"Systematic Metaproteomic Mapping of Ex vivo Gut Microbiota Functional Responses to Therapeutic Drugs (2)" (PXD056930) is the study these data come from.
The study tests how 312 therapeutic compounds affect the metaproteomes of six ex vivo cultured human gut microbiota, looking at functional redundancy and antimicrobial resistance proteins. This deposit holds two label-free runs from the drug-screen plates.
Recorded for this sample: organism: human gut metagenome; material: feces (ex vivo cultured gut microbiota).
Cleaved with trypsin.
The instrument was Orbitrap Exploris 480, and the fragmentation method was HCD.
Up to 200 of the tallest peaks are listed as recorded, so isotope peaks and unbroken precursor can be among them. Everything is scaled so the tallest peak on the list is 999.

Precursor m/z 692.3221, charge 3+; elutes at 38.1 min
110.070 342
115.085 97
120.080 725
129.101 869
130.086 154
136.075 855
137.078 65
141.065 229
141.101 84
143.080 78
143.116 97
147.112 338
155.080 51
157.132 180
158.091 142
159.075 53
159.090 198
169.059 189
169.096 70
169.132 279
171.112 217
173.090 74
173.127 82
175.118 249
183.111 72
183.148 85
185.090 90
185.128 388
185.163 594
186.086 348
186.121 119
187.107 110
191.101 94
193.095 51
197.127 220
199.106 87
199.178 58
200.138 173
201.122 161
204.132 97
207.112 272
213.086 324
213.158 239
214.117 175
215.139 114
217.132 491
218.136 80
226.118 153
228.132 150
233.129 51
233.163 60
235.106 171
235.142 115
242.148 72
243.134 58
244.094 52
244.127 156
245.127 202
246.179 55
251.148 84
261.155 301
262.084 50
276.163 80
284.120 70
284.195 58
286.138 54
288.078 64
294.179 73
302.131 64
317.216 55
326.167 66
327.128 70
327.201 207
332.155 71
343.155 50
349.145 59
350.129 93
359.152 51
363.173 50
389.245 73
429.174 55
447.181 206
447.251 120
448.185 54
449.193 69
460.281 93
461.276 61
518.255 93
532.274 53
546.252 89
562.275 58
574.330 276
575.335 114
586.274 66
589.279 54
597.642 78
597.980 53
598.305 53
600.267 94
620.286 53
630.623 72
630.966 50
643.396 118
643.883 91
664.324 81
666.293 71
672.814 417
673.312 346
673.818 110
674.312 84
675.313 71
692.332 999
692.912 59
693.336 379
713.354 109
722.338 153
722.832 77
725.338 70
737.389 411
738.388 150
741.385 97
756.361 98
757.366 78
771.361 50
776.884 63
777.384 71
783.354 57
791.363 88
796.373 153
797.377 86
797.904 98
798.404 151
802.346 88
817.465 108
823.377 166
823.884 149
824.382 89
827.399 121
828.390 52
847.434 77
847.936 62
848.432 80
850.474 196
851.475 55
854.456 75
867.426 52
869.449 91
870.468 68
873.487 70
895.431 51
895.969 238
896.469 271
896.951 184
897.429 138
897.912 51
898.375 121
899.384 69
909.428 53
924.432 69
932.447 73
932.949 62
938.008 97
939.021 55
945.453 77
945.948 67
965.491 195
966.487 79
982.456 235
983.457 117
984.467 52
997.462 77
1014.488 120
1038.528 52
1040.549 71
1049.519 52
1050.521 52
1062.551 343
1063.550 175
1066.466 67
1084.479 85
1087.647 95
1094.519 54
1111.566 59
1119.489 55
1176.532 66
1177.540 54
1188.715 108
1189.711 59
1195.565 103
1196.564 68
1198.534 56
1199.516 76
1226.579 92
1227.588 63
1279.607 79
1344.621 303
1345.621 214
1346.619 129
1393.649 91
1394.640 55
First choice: ANPFSDVPAGHWAYDSVNK
Confidence in the match: strong
Could also be: none close
Mods: none; Precursor error: -4.8 ppm; Explained intensity: 32%; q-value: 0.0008; Specificity: one end was not made by the enzyme; Stretches of unproven order: A1-N2, P3-F4, S5-V7, G10-H11, S16-V17
Assignments:
129.101 y_1-H2O
136.075 imm Y
120.080 imm F
672.814 y_12 2+
186.086 b_2
673.312 y_12 2+ isotope
110.070 imm H
147.112 y_1
1344.621 y_12
261.155 y_2
982.456 y_8
1345.621 y_12 isotope
447.181 int PFSD
159.090 imm W
169.059 b_2-NH3
823.377 y_15 2+
244.127 y_2-NH3
130.086 y_1-NH3
226.118 int PAG
796.373 y_7
823.884 y_15 2+ isotope
158.091 a_2
1346.619 y_12 2nd isotope
447.251 y_4
983.457 y_8 isotope
673.818 y_12 2+ 2nd isotope
350.129 int FSD
546.252 int PFSDV
824.382 y_15 2+ 2nd isotope
797.377 y_7 isotope
630.623 y_17 3+
332.155 int PFS
284.120 int SDV-H2O
725.338 y_6
1176.532 y_10
137.078 imm Y isotope
302.131 int SDV
562.275 y_5
448.185 int PFSD isotope
1177.540 y_10 isotope
620.286 int PAGHWA
828.390 b_8
984.467 y_8 2nd isotope
363.173 y_6 2+